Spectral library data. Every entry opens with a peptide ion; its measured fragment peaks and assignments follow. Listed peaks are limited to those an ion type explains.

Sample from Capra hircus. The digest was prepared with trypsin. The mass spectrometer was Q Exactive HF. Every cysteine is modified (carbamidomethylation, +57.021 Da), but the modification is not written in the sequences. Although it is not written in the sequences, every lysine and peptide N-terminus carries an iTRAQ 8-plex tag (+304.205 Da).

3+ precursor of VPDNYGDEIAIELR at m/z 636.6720
102.055/11.9 (E immonium)
112.087/2.0 (R-NH3 immonium)
136.076/73.3 (Y immonium)
145.061/1.8 (internal-GD-CO)
157.134/7.0 (internal-IA-CO)
158.092/7.9 (y1-NH3)
173.055/4.3 (internal-GD)
175.119/21.5 (y1)
185.093/3.2 (internal-PD-CO)
185.129/9.3 (internal-IA)
213.087/10.3 (internal-PD)
215.139/5.9 (internal-EI-CO)
217.081/1.4 (internal-DE-CO)
221.093/1.6 (internal-YG)
225.125/1.9 (internal-EI-H2O)
243.133/5.9 (internal-EI)
245.076/4.5 (internal-DE)
271.177/7.4 (y2-NH3)
288.203/27.1 (y2)
302.099/4.5 (internal-GDE)
314.172/5.5 (internal-EIA)
327.130/17.8 (internal-PDN)
336.119/3.5 (internal-YGD)
358.162/2.6 (internal-DEI)
376.283/13.5 (a1)
400.219/3.1 (y3-NH3)
404.277/100.0 (b1)
415.182/1.3 (internal-GDEI)
417.245/8.6 (y3)
427.252/1.9 (internal-EIAI)
465.160/1.3 (internal-YGDE)
490.193/2.2 (internal-PDNY)
501.331/2.5 (b2)
530.329/15.9 (y4)
601.367/42.8 (y5)
616.358/8.2 (b3)
662.240/6.2 (internal-PDNYGD)
714.452/17.8 (y6)
730.401/15.4 (b4)
825.478/3.7 (y7-H2O)
843.493/13.0 (y7)
958.520/8.4 (y8)
997.537/1.7 (y9-H2O)
1015.540/19.5 (y9)
1048.478/1.6 (b7-NH3)
1065.519/1.9 (b7)
1178.609/2.2 (y10)
Reliability: confident

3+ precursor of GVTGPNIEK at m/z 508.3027
102.055/8.8 (E immonium)
240.135/3.3 (internal-VTG-H2O)
258.144/3.4 (internal-VTG)
269.125/13.3 (internal-GPN)
281.675/2.8 (y2-H2O²⁺)
305.209/25.4 (tag ion)
362.230/100.0 (b1)
370.170/4.2 (internal-TGPN)
433.305/34.6 (a2)
451.314/64.7 (y1)
461.299/63.8 (b2)
534.346/3.8 (a3)
544.335/17.1 (b3-H2O)
562.345/52.1 (b3)
580.357/38.4 (y2)
601.353/17.3 (b4-H2O)
619.367/60.8 (b4)
693.445/13.6 (y3)
790.457/4.6 (y4-NH3)
802.471/7.0 (a6)
807.485/5.3 (y4)
830.464/39.6 (b6)
Reliability: confident

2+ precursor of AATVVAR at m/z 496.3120
112.087/18.9 (R-NH3 immonium)
157.110/7.9 (y1-H2O)
158.093/31.1 (y1-NH3)
175.119/100.0 (y1)
229.129/21.7 (y2-NH3)
246.157/12.2 (y2)
305.211/20.3 (tag ion)
328.196/19.2 (y3-NH3)
345.224/14.0 (y3)
348.251/8.5 (a1)
376.246/37.7 (b1)
444.290/12.3 (y4)
447.283/19.1 (b2)
530.317/24.8 (b3-H2O)
545.342/14.4 (y5)
548.332/37.1 (b3)
616.379/31.4 (y6)
629.391/8.9 (b4-H2O)
647.401/35.2 (b4)
746.467/11.2 (b5)
Reliability: confident

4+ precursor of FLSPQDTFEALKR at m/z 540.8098
101.071/5.0 (Q immonium)
102.055/5.1 (E immonium)
158.093/6.9 (y1-NH3)
175.119/48.1 (y1)
198.124/10.8 (internal-PQ-CO)
226.120/18.4 (internal-PQ)
244.092/5.8 (internal-QD)
277.120/4.5 (internal-FE)
305.211/20.9 (tag ion)
341.144/10.0 (internal-PQD)
396.273/7.8 (y4²⁺)
424.285/21.5 (a1)
452.277/100.0 (b1)
503.619/6.4 (y10³⁺)
534.329/14.5 (y6²⁺)
537.366/9.4 (a2)
565.361/33.6 (b2)
584.852/27.7 (y7²⁺)
624.400/9.5 (a3)
634.384/16.4 (b3-H2O)
642.367/29.2 (y8²⁺)
652.395/12.4 (b3)
697.386/7.4 (y9-H2O²⁺)
697.880/20.7 (y9-NH3²⁺)
706.396/13.6 (y9²⁺)
754.921/6.6 (y10²⁺)
755.423/8.7 (y10²⁺ 13C)
791.539/14.4 (y4)
920.582/10.6 (y5)
1283.730/6.8 (y8)
Reliability: confident

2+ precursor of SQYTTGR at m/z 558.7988
112.087/48.6 (R-NH3 immonium)
136.076/73.8 (Y immonium)
158.093/79.0 (y1-NH3)
175.119/100.0 (y1)
215.113/27.4 (y2-NH3)
232.141/36.9 (y2)
316.162/28.3 (y3-NH3)
333.189/30.4 (y3)
434.236/34.8 (y4)
502.286/20.5 (b2-H2O)
520.301/69.0 (b2)
597.299/43.2 (y5)
683.358/16.8 (b3)
708.330/15.0 (y6-NH3)
725.360/45.8 (y6)
766.397/17.0 (b4-H2O)
784.404/15.0 (b4)
Reliability: confident